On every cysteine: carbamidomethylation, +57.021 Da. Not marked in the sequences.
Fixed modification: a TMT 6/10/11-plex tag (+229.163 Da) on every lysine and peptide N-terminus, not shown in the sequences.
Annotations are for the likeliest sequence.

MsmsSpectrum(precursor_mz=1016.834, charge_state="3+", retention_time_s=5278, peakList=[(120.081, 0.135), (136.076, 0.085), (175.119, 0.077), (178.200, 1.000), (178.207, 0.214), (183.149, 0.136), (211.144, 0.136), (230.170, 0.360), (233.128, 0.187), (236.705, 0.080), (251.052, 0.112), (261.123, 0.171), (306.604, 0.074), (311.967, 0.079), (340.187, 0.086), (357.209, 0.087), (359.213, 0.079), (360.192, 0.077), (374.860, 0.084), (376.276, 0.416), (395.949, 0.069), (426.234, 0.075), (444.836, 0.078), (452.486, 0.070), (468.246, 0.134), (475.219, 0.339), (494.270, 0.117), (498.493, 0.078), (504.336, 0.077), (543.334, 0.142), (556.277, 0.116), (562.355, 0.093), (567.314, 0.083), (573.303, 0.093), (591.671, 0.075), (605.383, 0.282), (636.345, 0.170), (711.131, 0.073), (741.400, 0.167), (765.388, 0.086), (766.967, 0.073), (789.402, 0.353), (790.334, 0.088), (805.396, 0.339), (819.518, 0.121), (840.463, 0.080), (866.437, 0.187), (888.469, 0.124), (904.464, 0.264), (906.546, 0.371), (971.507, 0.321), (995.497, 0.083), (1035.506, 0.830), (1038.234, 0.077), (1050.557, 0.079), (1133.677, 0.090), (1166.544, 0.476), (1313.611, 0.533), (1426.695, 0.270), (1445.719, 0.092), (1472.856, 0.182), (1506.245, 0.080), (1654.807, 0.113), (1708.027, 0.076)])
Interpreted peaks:
ion	m/z
y1 +R	175.12
y4 +TFA	494.27
y6 +AA	636.35
y7 +E	765.39
y8 +T	866.44
y11 +GNE	1166.54
y12 +F	1313.61
y13 +L	1426.70
y15 +DI	1654.81
b1 +E	359.21
b3 +AL	543.33
b5 +MD	789.40
b6 +V	888.47
b7 +M(ox)	1035.51
b7-CH4SO	971.51
b11-CH4SO	1445.72
parent-CH4SO 3+	995.50
int PYV	360.19
int PYVD	475.22
F immonium	120.08
Y immonium	136.08
whole tag	230.17
First choice: EALMDVM(ox)PYVDILFGNETEAATFAR - 0.50; alternatively EALM(ox)DVMPYVDILFGNETEAATFAR - 0.50
The site of the modification is ambiguous.
Protein: Adenosine kinase (Adk, P55264); Protein positions: 224-248; Organism: Mus musculus

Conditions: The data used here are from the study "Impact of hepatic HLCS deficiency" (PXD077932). Organism of origin: Mus musculus. Sample details: run type: fraction series; material: liver; genotype: Hlcs floxed; time: 24 h fasted; tmt mix: eGFP-injected control and iCre-injected Hlcs liver knockout; fraction: 6. The protease here was trypsin. Recorded with HCD fragmentation (instrument: Orbitrap Fusion Lumos).